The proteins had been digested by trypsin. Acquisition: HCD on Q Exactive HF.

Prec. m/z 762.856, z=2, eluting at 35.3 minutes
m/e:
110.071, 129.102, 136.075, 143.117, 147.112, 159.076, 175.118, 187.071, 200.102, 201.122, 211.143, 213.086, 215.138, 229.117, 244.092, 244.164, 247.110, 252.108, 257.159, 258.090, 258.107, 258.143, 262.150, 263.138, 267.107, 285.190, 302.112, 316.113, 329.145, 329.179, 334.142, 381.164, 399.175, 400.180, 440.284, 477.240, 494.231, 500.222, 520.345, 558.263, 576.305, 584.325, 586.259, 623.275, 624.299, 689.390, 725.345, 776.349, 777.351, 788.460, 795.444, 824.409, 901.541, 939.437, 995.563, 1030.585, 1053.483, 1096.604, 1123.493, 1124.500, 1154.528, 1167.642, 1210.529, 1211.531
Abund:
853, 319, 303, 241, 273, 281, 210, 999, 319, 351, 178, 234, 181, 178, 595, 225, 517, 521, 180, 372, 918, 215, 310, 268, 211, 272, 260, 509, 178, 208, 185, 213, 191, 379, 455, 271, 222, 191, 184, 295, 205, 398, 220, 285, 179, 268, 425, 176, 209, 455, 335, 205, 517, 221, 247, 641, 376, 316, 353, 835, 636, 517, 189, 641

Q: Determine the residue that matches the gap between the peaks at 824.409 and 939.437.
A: Observed difference: 115.028. Matching residue: aspartate (D). Residue mass: 115.027.

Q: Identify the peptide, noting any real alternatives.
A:
- DAALTNDVTMGTSTK (90%)

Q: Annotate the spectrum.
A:
* 129.102 = y1-H2O+
* 147.112 = y1+
* 159.076 = a2+
* 187.071 = b2+
* 258.107 = b3+
* 329.145 = NDV internal
* 329.179 = LTN internal
* 624.299 = y6+
* 725.345 = y7+
* 824.409 = y8+
* 939.437 = y9+
* 1053.483 = y10+
* 1154.528 = y11+

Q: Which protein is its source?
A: Mucin-like protein (LOC116303581, A0A6P8IQ32, Actinia tenebrosa), residues 1540 to 1554; the same sequence is also encoded elsewhere (other genes: 1).